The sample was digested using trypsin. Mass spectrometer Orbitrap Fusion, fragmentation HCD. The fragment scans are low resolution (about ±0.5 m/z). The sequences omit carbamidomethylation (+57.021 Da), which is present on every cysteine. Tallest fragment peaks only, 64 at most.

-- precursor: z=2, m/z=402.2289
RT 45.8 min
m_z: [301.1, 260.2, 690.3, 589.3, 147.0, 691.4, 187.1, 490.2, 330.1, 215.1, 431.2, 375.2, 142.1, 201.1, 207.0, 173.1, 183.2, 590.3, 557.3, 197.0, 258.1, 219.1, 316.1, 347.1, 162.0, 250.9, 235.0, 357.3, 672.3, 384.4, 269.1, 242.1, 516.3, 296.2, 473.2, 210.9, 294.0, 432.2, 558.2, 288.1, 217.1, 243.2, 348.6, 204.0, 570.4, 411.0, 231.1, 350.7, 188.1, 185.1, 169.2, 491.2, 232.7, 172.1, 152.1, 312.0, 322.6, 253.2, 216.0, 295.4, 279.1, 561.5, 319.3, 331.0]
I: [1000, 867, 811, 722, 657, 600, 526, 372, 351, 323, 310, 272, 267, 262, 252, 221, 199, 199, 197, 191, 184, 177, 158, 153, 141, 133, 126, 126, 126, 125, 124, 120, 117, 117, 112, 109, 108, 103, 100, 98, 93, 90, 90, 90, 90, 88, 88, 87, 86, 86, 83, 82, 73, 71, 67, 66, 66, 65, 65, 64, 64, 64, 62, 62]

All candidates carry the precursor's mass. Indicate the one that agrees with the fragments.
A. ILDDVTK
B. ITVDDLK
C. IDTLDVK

B; ITVDDLK. A count of matched b and y ions gives 4 for A, 8 for B and 5 for C.

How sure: probable
Labelled peaks:
y1 147.0
a2 187.1
b2-H2O 197.0
b2 215.1
y2-H2O 242.1
y2 260.2
y5(2+) 295.4
b3-H2O 296.2
y3 375.2
y4-NH3 473.2
y4 490.2
y4 isotope 491.2
y5 589.3
y5 isotope 590.3
y6-H2O 672.3
y6 690.3